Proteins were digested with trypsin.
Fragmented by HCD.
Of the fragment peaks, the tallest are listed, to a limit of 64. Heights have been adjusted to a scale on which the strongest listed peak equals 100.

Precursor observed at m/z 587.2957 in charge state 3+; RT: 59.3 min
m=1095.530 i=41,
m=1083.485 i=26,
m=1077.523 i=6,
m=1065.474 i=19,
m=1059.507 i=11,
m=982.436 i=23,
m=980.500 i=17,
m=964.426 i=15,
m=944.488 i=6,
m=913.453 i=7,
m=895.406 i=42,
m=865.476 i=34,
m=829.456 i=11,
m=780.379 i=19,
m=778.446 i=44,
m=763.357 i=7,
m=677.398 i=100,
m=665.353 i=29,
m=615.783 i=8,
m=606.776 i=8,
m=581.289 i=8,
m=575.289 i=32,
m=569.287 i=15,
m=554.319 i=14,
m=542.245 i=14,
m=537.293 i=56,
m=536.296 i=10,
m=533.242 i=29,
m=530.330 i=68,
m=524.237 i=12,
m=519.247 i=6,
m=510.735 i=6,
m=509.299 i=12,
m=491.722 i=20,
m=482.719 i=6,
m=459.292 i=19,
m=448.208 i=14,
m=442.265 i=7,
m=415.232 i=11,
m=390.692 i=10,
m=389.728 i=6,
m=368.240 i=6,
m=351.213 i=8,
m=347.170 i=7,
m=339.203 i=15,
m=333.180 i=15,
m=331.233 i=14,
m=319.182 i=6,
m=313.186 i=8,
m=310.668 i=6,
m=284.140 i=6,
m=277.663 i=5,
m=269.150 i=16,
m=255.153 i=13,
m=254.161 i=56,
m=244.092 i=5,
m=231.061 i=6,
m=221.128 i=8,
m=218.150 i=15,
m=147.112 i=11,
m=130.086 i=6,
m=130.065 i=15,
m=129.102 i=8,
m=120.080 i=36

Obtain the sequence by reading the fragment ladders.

In neutral form, the 3+ precursor at m/z 587.2957 has a mass of 1758.865 Da.

y series (read from the C-terminus; start 19.018, water plus a proton):
y1 147.112: +128.094 = K
y2 218.150: +71.038 = A
y3 331.233: +113.083 = L/I
y4 459.292: +128.059 = Q
y5 530.330: +71.038 = A
y6 677.398: +147.068 = F
y7 778.446: +101.048 = T
y8 865.476: +87.030 = S
y9 980.500: +115.024 = D
y10 1095.530: +115.030 = D
Beyond the last y ion, up to the whole peptide (MH+): 664.34 = residues not identified by this step

The b series is read from the N-terminus and starts from a proton (1.007):
b2 254.161: +253.154 = tentatively P + R, order unknown
b3 351.213: +97.052 = P
b4 537.293: +186.080 = W
b5 665.353: +128.060 = Q
b6 780.379: +115.026 = D
b7 895.406: +115.027 = D
b8 982.436: +87.030 = S
b9 1083.485: +101.049 = T

These steps get as far as <gap 253.154>PWQDDSTFAQLAK, leaving the gaps open. Any L could be I.

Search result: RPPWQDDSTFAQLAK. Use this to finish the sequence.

RP accounts for the 253.154 gap (calc. 253.154).
The peptide's calculated mass is 1758.869 Da.

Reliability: high
Peaks accounted for: [(147.11, "y1"), (218.15, "y2"), (331.23, "y3"), (459.29, "y4"), (530.33, "y5"), (677.40, "y6"), (339.20, "y6++"), (778.45, "y7"), (389.73, "y7++"), (865.48, "y8"), (980.50, "y9"), (1095.53, "y10"), (254.16, "b2"), (351.21, "b3"), (537.29, "b4"), (269.15, "b4++"), (665.35, "b5"), (333.18, "b5++"), (780.38, "b6"), (390.69, "b6++"), (895.41, "b7"), (448.21, "b7++"), (982.44, "b8"), (491.72, "b8++"), (1083.49, "b9"), (542.25, "b9++"), (615.78, "b10++"), (129.10, "y1-H2O"), (130.09, "y1-NH3"), (442.27, "y4-NH3"), (1077.52, "y10-H2O"), (763.36, "b6-NH3"), (964.43, "b8-H2O"), (482.72, "b8-H2O++"), (1065.47, "b9-H2O"), (533.24, "b9-H2O++"), (606.78, "b10-H2O++"), (509.30, "a4"), (581.29, "precursor-H2O+++"), (231.06, "int(DD)"), (244.09, "int(QD)"), (284.14, "int(PW)"), (313.19, "int(AQL)"), (347.17, "int(FAQ)"), (120.08, "immonium F")]